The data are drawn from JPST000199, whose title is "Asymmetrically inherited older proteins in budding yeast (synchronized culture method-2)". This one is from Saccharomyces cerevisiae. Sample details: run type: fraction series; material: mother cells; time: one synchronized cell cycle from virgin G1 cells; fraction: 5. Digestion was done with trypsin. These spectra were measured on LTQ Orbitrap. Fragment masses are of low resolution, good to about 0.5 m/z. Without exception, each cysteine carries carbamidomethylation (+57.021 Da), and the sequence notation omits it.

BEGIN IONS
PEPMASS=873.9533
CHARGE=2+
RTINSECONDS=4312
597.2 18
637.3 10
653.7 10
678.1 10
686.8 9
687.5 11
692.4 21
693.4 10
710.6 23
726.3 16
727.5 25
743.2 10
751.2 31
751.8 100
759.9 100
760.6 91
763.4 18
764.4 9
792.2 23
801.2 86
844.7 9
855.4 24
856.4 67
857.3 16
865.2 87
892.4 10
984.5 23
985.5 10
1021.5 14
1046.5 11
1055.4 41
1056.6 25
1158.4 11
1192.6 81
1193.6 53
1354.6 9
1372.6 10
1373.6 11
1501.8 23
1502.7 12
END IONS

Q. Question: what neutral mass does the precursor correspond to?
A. Taking the proton mass 1.00728 off the m/z and then multiplying by 2 gives 1745.892 Da.

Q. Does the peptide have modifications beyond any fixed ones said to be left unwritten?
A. Modifications to report: none.

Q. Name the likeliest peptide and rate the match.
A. {"IDVNIHAEEHTIEVK": "confident"}

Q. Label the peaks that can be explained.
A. 759.9 (y13++), 751.8 (b13++), 865.2 (precursor-H2O++), 801.2 (b14++), 1192.6 (y10), 1193.6 (y10 iso1), 1055.4 (y9), 1056.6 (y9 iso1), 855.4 (y7), 984.5 (y8), 1501.8 (b13), 710.6 (y12++), 692.4 (b6), 763.4 (b7), 726.3 (y6), 1021.5 (b9), 1502.7 (b13 iso1), 1158.4 (b10), 1372.6 (b12), 985.5 (y8 iso1), 693.4 (b6 iso1), 892.4 (b8), 1354.6 (b12-H2O), 764.4 (b7 iso1)

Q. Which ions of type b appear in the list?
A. b6, b7, b8, b9, b10, b12, b13 and b14.